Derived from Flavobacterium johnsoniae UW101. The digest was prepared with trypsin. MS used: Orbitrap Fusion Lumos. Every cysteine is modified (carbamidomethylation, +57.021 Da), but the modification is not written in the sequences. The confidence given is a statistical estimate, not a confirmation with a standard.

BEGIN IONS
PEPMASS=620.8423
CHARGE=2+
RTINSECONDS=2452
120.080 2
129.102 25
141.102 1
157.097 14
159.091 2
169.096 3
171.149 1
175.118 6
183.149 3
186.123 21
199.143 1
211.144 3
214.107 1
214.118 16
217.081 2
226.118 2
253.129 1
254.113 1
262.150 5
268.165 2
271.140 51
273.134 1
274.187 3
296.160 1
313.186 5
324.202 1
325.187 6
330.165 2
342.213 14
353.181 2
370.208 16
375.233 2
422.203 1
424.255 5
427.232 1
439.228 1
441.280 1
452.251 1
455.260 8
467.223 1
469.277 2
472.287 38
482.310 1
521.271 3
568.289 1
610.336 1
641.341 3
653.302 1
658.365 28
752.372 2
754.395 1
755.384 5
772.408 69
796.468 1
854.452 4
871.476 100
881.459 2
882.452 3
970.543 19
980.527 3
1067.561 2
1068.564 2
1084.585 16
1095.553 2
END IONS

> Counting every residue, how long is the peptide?
11 residues.

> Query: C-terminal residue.
Arginine, written R.

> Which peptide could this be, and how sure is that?
GVNVVNWPLSR (99%)

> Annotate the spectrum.
y7 871.476, y6 772.408, b3 271.140, y4 472.287, y5 658.365, a2 129.102, int. VN-CO 186.123, y8 970.543, b4 370.208, y9 1084.585, int. VN 214.118, b2 157.097, a4 342.213, y4-NH3 455.260, y1 175.118, int. VNV 313.186, y6-NH3 755.384, y2 262.150, y7-NH3 854.452, y5-NH3 641.341, int. PL 211.144, int. PL-CO 183.149, b4-NH3 353.181, y9-NH3 isotope 1068.564, y9-NH3 1067.561, b7-NH3 752.372, b5 469.277, immonium W 159.091, y3 375.233, b3-NH3 254.113, b5-NH3 452.251, b3-H2O 253.129, a5 441.280, int. VV 199.143, y7-H2O++ 427.232, y6-H2O 754.395, int. VV-CO 171.149

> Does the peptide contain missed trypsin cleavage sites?
Missed cleavages: none.

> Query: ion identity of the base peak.
You are looking at y7 at m/z 871.476, which corresponds to the last 7 residues (VNWPLSR), charge 1+.